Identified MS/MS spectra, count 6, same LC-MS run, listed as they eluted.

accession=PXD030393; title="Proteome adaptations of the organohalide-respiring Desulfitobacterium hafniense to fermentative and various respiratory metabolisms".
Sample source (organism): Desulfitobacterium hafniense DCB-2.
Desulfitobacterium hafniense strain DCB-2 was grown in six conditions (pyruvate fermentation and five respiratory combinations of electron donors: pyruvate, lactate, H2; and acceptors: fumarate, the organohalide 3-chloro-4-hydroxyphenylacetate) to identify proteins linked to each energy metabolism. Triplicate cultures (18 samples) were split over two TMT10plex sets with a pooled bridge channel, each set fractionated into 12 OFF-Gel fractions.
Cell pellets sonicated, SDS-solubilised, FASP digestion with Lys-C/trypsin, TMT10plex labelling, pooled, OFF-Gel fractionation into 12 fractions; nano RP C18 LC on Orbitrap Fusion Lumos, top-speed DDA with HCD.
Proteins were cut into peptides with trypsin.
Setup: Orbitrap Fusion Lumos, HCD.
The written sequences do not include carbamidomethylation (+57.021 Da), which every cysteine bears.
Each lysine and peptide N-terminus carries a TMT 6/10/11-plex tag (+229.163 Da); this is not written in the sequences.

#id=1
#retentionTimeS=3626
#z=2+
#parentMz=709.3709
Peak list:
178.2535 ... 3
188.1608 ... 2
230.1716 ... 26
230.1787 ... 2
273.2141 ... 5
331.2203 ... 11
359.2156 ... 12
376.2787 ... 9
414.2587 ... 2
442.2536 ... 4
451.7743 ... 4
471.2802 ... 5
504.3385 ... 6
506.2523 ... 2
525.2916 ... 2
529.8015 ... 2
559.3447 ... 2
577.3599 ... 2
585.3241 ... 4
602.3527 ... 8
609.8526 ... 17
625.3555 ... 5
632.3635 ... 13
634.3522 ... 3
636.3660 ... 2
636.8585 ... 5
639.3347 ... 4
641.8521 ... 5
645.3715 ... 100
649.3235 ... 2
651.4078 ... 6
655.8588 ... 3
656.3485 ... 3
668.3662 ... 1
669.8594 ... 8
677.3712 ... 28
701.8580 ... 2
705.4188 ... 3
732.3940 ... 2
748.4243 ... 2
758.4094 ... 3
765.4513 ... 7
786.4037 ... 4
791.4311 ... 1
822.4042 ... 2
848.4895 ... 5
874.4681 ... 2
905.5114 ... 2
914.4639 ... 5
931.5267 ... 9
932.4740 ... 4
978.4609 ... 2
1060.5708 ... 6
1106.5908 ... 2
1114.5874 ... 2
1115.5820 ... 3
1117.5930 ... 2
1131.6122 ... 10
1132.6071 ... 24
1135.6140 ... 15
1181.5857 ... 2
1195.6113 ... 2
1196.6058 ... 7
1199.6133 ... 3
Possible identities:
  EM(ox)M(ox)NFQK (highly likely)
Molecular formula: C55[13C]8H102N12[15N]2O18S2 | Calculated monoisotopic mass: 1416.7147 Da | Precursor mass error: +8.8 ppm | Explained intensity: 27% | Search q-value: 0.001 | From protein: Flagellin (Dhaf_4189, B8FTV4) | Observed mass: 1416.727 Da
Peak labels: {"y1": 376.2787, "y2": 504.3385, "y3": 651.4078, "y4": 765.4513, "b1": 359.2156, "b2": 506.2523, "y4-NH3": 748.4243, "y5-CH4SO": 848.4895, "b2-CH4SO": 442.2536, "b6-CH4SO": 978.4609, "a1": 331.2203, "precursor-CH4SO^2+": 677.3712, "intact tag": 230.1716}

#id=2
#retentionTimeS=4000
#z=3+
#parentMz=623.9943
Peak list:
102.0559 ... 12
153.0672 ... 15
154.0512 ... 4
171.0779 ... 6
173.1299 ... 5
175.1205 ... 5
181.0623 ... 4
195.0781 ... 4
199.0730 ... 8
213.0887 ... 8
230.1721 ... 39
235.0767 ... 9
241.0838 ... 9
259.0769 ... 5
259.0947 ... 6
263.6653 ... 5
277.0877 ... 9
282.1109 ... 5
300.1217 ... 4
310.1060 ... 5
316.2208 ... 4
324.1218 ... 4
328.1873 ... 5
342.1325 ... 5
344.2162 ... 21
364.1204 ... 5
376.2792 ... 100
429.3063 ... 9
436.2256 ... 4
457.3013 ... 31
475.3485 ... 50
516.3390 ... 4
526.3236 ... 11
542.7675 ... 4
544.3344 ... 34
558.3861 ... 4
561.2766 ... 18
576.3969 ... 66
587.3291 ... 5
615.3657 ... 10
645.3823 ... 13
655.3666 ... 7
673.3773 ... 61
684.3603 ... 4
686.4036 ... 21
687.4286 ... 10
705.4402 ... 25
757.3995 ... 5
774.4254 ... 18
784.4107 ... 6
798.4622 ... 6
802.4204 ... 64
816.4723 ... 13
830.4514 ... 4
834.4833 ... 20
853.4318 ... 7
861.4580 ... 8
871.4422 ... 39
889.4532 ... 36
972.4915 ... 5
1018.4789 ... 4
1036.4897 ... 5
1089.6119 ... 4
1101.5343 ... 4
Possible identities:
  NLSEESM(ox)EETVK (almost certain)
Molecular formula: C72[13C]8H134N16[15N]2O30S | Calculated monoisotopic mass: 1868.9443 Da | Precursor mass error: +9.0 ppm | Explained intensity: 81% | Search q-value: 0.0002 | From protein: GCN5-related N-acetyltransferase (Dhaf_3210, B8G1H7) | Observed mass: 1868.961 Da
Peak labels: {"y1": 376.2792, "y2": 475.3485, "y3": 576.3969, "y4": 705.4402, "y5": 834.4833, "b1": 344.2162, "b2": 457.3013, "b3": 544.3344, "b4": 673.3773, "b5": 802.4204, "b6": 889.4532, "b7": 1036.4897, "y3-H2O": 558.3861, "y4-H2O": 687.4286, "y5-H2O": 816.4723, "b3-H2O": 526.3236, "b4-H2O": 655.3666, "b5-H2O": 784.4107, "b6-H2O": 871.4422, "b7-CH4SO": 972.4915, "b7-H2O": 1018.4789, "b8-CH4SO": 1101.5343, "a1": 316.2208, "a2": 429.3063, "a3": 516.3390, "a4": 645.3823, "a5": 774.4254, "a6": 861.4580, "internal SM(ox)": 235.0767, "internal EE-H2O": 241.0838, "internal M(ox)E-H2O": 259.0769, "internal EE": 259.0947, "internal M(ox)E": 277.0877, "internal ESM(ox)": 364.1204, "imm E": 102.0559, "intact tag": 230.1721}

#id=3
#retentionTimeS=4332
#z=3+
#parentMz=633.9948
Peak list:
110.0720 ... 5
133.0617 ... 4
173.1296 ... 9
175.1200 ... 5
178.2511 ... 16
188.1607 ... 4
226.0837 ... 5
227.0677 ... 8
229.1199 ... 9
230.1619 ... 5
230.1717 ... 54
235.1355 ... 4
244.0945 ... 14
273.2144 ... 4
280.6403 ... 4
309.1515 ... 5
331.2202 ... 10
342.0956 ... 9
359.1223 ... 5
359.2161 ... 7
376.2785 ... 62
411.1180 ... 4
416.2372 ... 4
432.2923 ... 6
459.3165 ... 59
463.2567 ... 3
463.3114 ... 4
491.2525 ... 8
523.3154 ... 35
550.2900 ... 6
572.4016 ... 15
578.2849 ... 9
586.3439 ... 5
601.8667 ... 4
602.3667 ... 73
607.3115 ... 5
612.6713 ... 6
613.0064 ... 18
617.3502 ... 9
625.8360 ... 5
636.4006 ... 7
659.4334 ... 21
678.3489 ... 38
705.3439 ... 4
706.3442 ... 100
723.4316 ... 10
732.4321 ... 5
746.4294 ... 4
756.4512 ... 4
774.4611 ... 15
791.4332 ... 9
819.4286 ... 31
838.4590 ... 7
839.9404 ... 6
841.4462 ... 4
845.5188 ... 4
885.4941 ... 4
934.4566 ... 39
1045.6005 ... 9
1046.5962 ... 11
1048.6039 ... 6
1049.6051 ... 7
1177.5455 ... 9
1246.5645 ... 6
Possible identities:
  TCSGALDQDSLM(ox)K (almost certain)
Molecular formula: C72[13C]8H136N18[15N]2O28S2 | Calculated monoisotopic mass: 1898.9483 Da | Precursor mass error: +7.5 ppm | Explained intensity: 63% | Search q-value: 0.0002 | From protein: Precorrin-6x reductase (Dhaf_1301, B8G239) | Observed mass: 1898.963 Da
Peak labels: {"y1": 376.2785, "y2": 523.3154, "y3": 636.4006, "y4": 723.4316, "y5": 838.4590, "b1": 331.2202, "b2": 491.2525, "b3": 578.2849, "b5": 706.3442, "b6": 819.4286, "b7": 934.4566, "b9": 1177.5455, "y2-CH4SO": 459.3165, "y3-CH4SO": 572.4016, "y4-CH4SO": 659.4334, "y5-CH4SO": 774.4611, "b10-H2O": 1246.5645, "a2": 463.2567, "a3": 550.2900, "a5": 678.3489, "a6": 791.4332, "internal DQD": 359.1223, "intact tag": 230.1717}

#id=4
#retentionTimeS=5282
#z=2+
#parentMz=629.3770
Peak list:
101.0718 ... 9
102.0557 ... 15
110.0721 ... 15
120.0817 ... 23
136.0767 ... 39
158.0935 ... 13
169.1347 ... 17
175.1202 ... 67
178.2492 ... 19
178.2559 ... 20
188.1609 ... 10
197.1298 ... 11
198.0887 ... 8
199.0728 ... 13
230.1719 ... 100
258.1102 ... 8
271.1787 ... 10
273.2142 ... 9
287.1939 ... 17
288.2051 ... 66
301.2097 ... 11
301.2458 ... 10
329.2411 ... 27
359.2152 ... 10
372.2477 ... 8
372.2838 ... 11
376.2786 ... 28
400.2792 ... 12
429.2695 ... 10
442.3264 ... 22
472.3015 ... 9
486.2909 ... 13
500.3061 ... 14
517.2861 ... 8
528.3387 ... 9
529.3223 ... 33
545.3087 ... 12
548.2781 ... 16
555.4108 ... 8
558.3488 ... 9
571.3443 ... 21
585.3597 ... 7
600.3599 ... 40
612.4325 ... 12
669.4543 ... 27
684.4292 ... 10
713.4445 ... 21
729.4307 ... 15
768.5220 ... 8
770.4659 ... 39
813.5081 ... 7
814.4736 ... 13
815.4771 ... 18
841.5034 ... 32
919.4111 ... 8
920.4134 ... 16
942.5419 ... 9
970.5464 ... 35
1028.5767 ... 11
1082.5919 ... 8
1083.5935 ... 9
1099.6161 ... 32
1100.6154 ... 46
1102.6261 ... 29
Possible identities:
  GLEALGAEIR (almost certain)
Molecular formula: C52[13C]4H97N14[15N]O17 | Calculated monoisotopic mass: 1256.7291 Da | Precursor mass error: +8.2 ppm | Explained intensity: 45% | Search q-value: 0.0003 | From protein: UDP-N-acetylglucosamine 1-carboxyvinyltransferase (murA, B8FZ31) | Observed mass: 1256.739 Da
Peak labels: {"y1": 175.1202, "y2": 288.2051, "y5": 545.3087, "y7": 729.4307, "b1": 287.1939, "b2": 400.2792, "b3": 529.3223, "b4": 600.3599, "b5": 713.4445, "b6": 770.4659, "b7": 841.5034, "b8": 970.5464, "y1-NH3": 158.0935, "y2-NH3": 271.1787, "a2": 372.2838, "a7": 813.5081, "internal GAE": 258.1102, "imm E": 102.0557, "intact tag": 230.1719}

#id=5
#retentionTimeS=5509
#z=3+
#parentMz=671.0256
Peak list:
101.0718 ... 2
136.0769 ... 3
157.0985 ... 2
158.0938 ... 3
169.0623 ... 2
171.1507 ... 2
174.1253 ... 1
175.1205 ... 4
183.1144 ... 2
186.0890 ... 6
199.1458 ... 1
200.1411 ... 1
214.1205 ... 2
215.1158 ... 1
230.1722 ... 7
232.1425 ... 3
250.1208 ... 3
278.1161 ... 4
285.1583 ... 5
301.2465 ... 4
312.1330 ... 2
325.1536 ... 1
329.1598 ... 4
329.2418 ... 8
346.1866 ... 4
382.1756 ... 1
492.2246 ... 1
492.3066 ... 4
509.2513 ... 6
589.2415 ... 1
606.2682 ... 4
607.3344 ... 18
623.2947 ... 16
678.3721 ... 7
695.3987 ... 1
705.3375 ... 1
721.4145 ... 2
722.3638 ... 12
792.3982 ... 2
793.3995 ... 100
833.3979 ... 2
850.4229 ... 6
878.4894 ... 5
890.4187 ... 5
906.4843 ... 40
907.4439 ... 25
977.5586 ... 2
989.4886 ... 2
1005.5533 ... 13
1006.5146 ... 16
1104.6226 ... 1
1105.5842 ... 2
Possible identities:
  VYDADLVVGQVNYNGR (almost certain)
Molecular formula: C86[13C]4H140N23[15N]O28 | Calculated monoisotopic mass: 2010.0373 Da | Precursor mass error: +8.8 ppm | Explained intensity: 95% | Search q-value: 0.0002 | From protein: Uncharacterized protein (Dhaf_0992, B8FYG5) | Observed mass: 2010.055 Da
Peak labels: {"y1": 175.1205, "y2": 232.1425, "y3": 346.1866, "y4": 509.2513, "y5": 623.2947, "y6": 722.3638, "y7": 850.4229, "y8": 907.4439, "y9": 1006.5146, "y10": 1105.5842, "b1": 329.2418, "b2": 492.3066, "b3": 607.3344, "b4": 678.3721, "b5": 793.3995, "b6": 906.4843, "b7": 1005.5533, "b8": 1104.6226, "y1-NH3": 158.0938, "y2-NH3": 215.1158, "y3-NH3": 329.1598, "y4-NH3": 492.2246, "y5-NH3": 606.2682, "y6-NH3": 705.3375, "y7-NH3": 833.3979, "y8-NH3": 890.4187, "y9-NH3": 989.4886, "a1": 301.2465, "a6": 878.4894, "a7": 977.5586, "internal VG": 157.0985, "internal VV-CO": 171.1507, "internal GQ": 186.0890, "internal VV": 199.1458, "internal VN": 214.1205, "internal NY-CO": 250.1208, "internal NY": 278.1161, "internal VGQ": 285.1583, "imm Q": 101.0718, "imm Y": 136.0769, "intact tag": 230.1722}

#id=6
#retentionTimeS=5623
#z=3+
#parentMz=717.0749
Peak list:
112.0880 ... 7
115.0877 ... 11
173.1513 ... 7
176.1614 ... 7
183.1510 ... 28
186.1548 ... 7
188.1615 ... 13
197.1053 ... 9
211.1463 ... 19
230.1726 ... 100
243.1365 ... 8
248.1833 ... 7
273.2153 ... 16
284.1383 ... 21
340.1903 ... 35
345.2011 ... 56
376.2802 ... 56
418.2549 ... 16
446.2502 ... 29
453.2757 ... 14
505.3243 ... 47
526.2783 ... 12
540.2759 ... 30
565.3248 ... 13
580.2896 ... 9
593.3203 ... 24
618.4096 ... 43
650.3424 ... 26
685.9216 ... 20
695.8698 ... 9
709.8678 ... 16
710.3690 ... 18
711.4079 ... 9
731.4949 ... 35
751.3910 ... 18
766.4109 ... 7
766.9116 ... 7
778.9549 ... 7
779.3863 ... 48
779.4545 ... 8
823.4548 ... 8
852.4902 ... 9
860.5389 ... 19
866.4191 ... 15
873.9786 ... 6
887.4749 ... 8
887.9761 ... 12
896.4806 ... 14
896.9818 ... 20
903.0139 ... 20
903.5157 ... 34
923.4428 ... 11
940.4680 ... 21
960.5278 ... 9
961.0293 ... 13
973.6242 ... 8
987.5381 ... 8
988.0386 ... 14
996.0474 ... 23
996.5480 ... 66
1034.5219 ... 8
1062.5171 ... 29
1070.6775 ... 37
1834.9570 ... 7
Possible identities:
  DTFGESGRPLELLEK (almost certain)
Molecular formula: C90[13C]8H159N21[15N]2O30 | Calculated monoisotopic mass: 2148.1832 Da | Precursor mass error: +9.1 ppm | Explained intensity: 74% | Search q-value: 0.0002 | From protein: Transketolase central region (Dhaf_4744, B8FYY7) | Observed mass: 2148.203 Da
Peak labels: {"y1": 376.2802, "y2": 505.3243, "y3": 618.4096, "y4": 731.4949, "y5": 860.5389, "y6": 973.6242, "y7": 1070.6775, "y10^2+": 685.9216, "y12^2+": 778.9549, "y13^2+": 852.4902, "y14^2+": 903.0139, "b1": 345.2011, "b2": 446.2502, "b3": 593.3203, "b4": 650.3424, "b5": 779.3863, "b6": 866.4191, "b7": 923.4428, "b8^2+": 540.2759, "b11^2+": 709.8678, "b12^2+": 766.4109, "b14^2+": 887.4749, "b8-NH3": 1062.5171, "b9-NH3^2+": 580.2896, "a2": 418.2549, "a3": 565.3248, "a5": 751.3910, "precursor-NH3^3+": 711.4079, "internal PL-CO": 183.1510, "internal PL": 211.1463, "internal LE": 243.1365, "internal PLE": 340.1903, "internal PLEL": 453.2757, "imm R-NH3": 112.0880, "intact tag": 230.1726, "b11^2+ iso1": 710.3690, "b12^2+ iso1": 766.9116, "y12^2+ iso1": 779.4545, "b14^2+ iso1": 887.9761, "y14^2+ iso1": 903.5157}